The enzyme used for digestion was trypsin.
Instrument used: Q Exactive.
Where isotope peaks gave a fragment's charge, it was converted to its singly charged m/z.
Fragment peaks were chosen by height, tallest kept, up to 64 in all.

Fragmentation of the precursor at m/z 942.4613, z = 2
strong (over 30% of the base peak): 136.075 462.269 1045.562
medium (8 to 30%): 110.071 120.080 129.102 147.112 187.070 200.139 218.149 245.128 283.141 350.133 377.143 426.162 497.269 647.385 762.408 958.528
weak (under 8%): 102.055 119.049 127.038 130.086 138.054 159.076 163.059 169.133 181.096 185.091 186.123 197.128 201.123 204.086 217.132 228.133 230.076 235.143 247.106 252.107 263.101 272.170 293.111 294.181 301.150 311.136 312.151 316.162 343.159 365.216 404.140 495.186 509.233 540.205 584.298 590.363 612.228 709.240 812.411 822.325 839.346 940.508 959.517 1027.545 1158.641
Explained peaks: 147.11 -> y1 +K, 218.15 -> y2 +A, 365.22 -> y3 +F, 462.27 -> y4 +P, 590.36 -> y5 +K, 647.39 -> y6 +G, 762.41 -> y7 +N[Deamidated], 958.53 -> y9 +PV, 1045.56 -> y10 +S, 1158.64 -> y11 +I, 187.07 -> b2 +GE, 350.13 -> b3 +Y, 612.23 -> b5 +FD, 839.35 -> b7 +NI, 129.10 -> y1-H2O, 130.09 -> y1-NH3, 200.14 -> y2-H2O, 201.12 -> y2-NH3, 1027.55 -> y10-H2O, 709.24 -> b6-NH3, 822.33 -> b7-NH3, 159.08 -> a2, 169.13 -> int PV-CO, 185.09 -> int SP, 186.12 -> int GK, 197.13 -> int PV, 217.13 -> int PF-CO, 228.13 -> int NI, 230.08 -> int DN, 245.13 -> int PF, 263.10 -> int FD, 283.14 -> int YF-CO, 293.11 -> int EY, 301.15 -> int N[Deamidated]GK, 311.14 -> int YF, 312.15 -> int PVN[Deamidated], 316.16 -> int PFA, 343.16 -> int DNI, 377.14 -> int FDN, 426.16 -> int YFD, 497.27 -> int PVN[Deamidated]GK, 540.21 -> int YFDN, 102.06 -> imm. E, 120.08 -> imm. F, 136.08 -> imm. Y
Candidate sequences:
1. GEYFDNISPVN[Deamidated]GKPFAK: 99%
Mods: deamidation on N11
Calculated mass: 1882.9101 Da
Error: -1.1 ppm
Explained intensity: 86%
Backbone bonds with an ion: 13 of 16
Measured neutral mass: 1882.908 Da